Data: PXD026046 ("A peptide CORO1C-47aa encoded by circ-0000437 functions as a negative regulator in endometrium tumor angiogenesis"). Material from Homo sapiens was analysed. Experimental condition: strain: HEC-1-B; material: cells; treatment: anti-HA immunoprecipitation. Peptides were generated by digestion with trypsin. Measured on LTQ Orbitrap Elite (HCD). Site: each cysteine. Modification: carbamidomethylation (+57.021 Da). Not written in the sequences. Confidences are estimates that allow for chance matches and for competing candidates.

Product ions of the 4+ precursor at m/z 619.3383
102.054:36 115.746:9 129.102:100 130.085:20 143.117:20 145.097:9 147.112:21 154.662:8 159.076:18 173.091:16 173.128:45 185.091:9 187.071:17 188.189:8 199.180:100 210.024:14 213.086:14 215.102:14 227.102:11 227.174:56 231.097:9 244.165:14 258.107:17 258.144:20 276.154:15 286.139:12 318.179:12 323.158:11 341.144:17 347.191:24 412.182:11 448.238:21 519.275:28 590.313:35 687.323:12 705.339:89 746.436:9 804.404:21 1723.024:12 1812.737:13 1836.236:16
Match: LILNGKTLKGETTTEAVDAATAEK
How sure: fairly confident, 90%
Chemical formula: C106H184N28O39
Monoisotopic mass: 2473.3275 Da
Precursor mass error: -1.4 ppm
Matched intensity: 75%
Bonds covered: 9 of 23
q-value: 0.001
Species: Streptococcus sp.
Order not fixed by the main ion series: L3-A16
Peak assignments:
102.054 → imm E
129.102 → y1-H2O
130.085 → y1-NH3
145.097 → internal AT-CO
147.112 → y1
159.076 → internal GE-CO
173.091 → internal AT
187.071 → internal GE
199.180 → a2
213.086 → internal ET-H2O
215.102 → internal VD
227.174 → b2
231.097 → internal ET
258.107 → internal DAA
258.144 → y2-H2O
276.154 → y2
286.139 → internal AVD
347.191 → y3
448.238 → y4
519.275 → y5
590.313 → y6
687.323 → y7-H2O
705.339 → y7
804.404 → y8